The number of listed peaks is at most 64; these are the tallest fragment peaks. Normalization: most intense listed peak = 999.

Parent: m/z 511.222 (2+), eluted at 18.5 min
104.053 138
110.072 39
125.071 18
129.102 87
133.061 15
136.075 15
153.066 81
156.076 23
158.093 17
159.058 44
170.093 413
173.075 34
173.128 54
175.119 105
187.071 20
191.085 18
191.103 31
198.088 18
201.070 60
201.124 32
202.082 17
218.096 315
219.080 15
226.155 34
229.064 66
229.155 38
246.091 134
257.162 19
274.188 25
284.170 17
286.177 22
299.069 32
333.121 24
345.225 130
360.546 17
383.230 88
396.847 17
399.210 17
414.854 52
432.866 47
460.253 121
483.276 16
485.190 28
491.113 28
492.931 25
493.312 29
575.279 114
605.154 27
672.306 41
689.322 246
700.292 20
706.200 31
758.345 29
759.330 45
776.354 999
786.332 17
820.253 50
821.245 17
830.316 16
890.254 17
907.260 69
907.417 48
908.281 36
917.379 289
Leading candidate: NMSNDDAVR (99%)
PTMs: none | Monoisotopic mass: 1020.4295 Da | Bonds covered: 7 of 8 | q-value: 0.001 | Specificity: one end was not made by the enzyme | Order taken from the database: N1-M2
Annotated peaks:
104.05	M immonium
158.09	y1-NH3
175.12	y1
187.07	internal-DA
191.09	internal-MS-CO
201.07	internal-MS-H2O
202.08	internal-SN
218.10	a2
219.08	internal-MS
229.06	b2-NH3
246.09	b2
257.16	y2-NH3
274.19	y2
333.12	b3
345.23	y3
460.25	y4
575.28	y5
689.32	y6
758.35	y7-H2O
759.33	y7-NH3
776.35	y7

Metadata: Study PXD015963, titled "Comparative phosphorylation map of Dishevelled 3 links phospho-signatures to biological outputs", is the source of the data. The specimen is from Homo sapiens. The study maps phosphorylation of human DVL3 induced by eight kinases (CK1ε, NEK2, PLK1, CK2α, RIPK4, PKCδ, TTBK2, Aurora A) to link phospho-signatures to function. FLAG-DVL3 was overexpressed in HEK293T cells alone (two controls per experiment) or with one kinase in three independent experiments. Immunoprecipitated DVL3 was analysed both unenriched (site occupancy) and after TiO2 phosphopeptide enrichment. Recorded for this sample: strain: HEK293T; material: cells, anti-FLAG immunoprecipitate (DVL3 gel band); genotype: FLAG-DVL3 overexpression; treatment: TTBK2 co-expression; extract: unenriched digest. The peptides result from digestion with trypsin. Instrument = LTQ Orbitrap Elite; fragmentation = HCD.